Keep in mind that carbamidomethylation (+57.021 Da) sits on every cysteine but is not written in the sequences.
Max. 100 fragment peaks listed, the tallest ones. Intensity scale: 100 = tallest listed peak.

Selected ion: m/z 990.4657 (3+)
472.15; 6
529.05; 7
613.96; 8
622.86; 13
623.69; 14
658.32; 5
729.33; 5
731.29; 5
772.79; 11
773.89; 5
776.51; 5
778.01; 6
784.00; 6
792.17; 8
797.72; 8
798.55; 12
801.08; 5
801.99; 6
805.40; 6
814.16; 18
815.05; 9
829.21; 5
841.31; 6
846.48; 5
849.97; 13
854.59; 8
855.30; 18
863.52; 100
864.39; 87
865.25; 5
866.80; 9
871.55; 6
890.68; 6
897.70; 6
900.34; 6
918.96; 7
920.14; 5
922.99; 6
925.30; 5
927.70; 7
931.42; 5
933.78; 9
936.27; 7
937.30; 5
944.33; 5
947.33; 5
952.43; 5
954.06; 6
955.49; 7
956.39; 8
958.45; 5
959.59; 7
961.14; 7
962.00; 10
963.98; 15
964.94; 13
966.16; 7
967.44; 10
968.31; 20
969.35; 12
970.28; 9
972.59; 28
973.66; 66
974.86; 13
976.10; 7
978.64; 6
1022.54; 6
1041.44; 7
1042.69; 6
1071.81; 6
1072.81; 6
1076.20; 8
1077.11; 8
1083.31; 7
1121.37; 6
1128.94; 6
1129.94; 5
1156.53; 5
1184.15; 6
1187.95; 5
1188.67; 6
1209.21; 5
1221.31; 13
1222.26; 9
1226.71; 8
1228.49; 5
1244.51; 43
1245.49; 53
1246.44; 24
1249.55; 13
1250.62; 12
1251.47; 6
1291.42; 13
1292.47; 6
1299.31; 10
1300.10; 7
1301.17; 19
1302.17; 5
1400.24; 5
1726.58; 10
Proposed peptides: {"GAMDPSNYYAHGYQAVPGYVVAEGTPVR": "probable"}
PTMs: none
Molecular formula: C133H193N35O41S
Calculated monoisotopic mass: 2968.3814 Da
Intensity explained: 21%
Cleavages seen: 6 of 27
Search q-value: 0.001
Precursor neutral mass: 2968.375 Da
Residues the ladder does not order: G1-A15, P17-Y19, G24-R28
What each peak is: 622.86 y12++, 658.32 y6, 729.33 y7, 814.16 b15++, 854.59 b16-H2O++, 863.52 b16++, 927.70 y9, 1156.53 b22++, 1221.31 b23++, 1226.71 y12-H2O, 1244.51 y12, 1249.55 b24++ or y23++

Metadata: Digestion: trypsin. Fragmentation was carried out by CID. Low-resolution MS/MS; allow 0.5 m/z on fragment masses.